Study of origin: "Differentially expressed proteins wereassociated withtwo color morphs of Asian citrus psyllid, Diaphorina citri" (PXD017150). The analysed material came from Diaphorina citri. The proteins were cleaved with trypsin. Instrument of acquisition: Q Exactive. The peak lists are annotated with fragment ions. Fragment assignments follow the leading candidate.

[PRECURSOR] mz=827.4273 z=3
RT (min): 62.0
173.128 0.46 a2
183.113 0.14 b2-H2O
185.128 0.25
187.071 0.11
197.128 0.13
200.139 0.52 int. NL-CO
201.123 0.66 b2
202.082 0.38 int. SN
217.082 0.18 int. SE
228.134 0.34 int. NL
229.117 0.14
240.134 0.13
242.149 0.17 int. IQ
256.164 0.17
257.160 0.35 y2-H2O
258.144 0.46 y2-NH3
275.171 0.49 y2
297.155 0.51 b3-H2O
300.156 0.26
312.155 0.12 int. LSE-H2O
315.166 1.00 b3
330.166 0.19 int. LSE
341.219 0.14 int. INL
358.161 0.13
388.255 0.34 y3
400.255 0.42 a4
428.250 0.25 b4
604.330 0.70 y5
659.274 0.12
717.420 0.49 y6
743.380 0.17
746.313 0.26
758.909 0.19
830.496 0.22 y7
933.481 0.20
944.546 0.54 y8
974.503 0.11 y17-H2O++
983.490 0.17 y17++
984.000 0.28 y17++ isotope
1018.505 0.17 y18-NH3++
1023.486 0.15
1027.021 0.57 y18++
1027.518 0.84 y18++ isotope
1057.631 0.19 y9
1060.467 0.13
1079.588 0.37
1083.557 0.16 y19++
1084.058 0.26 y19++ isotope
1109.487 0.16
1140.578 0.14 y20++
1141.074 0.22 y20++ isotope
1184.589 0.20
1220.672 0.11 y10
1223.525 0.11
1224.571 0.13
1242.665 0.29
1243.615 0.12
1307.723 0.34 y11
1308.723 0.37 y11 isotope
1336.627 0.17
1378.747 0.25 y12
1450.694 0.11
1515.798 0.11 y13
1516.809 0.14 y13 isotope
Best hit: LSNLSTGYEHASYINLLSEIQK
P(correct): 99%
Close rivals: nothing close
PTMs: none
Matched intensity: 76%
Bonds covered: 15 of 21
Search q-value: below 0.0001
Source protein: LOW QUALITY PROTEIN: complement component 1 Q subcomponent-binding protein, mitochondrial (LOC103510846, A0A1S3D3Y4)
Measured neutral mass: 2479.260 Da